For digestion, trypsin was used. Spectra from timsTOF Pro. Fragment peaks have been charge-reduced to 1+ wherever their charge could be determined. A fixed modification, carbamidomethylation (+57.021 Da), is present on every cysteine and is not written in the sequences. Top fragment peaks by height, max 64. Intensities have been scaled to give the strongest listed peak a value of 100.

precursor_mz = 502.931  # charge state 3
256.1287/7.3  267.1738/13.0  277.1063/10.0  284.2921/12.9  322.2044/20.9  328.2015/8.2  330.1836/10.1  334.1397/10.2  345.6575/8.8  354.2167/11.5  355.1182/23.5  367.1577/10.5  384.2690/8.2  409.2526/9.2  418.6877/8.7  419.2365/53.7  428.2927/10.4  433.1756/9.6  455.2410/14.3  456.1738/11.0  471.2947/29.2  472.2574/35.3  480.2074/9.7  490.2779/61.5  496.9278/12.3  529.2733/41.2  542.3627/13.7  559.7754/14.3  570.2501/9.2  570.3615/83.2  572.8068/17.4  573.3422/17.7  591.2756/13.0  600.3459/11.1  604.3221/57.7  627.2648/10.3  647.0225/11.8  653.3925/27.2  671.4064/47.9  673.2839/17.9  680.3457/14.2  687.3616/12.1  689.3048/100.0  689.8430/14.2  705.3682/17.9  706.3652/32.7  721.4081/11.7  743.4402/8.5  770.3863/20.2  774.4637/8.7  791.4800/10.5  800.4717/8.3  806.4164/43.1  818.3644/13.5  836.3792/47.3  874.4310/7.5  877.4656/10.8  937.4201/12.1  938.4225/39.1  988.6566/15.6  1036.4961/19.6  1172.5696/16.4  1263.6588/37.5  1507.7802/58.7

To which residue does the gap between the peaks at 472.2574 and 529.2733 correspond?
The residue mass of glycine (G) is 57.0215, which matches the gap of 57.0159.

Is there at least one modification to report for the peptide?
No modification to report.

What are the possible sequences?
SGVKVVTFCGHTSK - almost certain, 99%

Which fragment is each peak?
689.3048 (y(6)), 570.3615 (b(6)), 671.4064 (b(7)), 836.3792 (y(7)), 529.2733 (y(5)), 1263.6588 (y(11)), 472.2574 (y(4)), 471.2947 (b(5)), 653.3925 (b(7)-18), 355.1182 (internal CGH), 1036.4961 (y(9)), 1172.5696 (b(11)), 559.7754 (y(10)-17^2+), 542.3627 (a(6)), 818.3644 (y(7)-18), 496.9278 (parent-18^3+), 937.4201 (y(8)), 354.2167 (b(4)-18), 418.6877 (y(7)^2+), 800.4717 (b(8)-18)

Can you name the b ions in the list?
b5, b6, b7 and b11.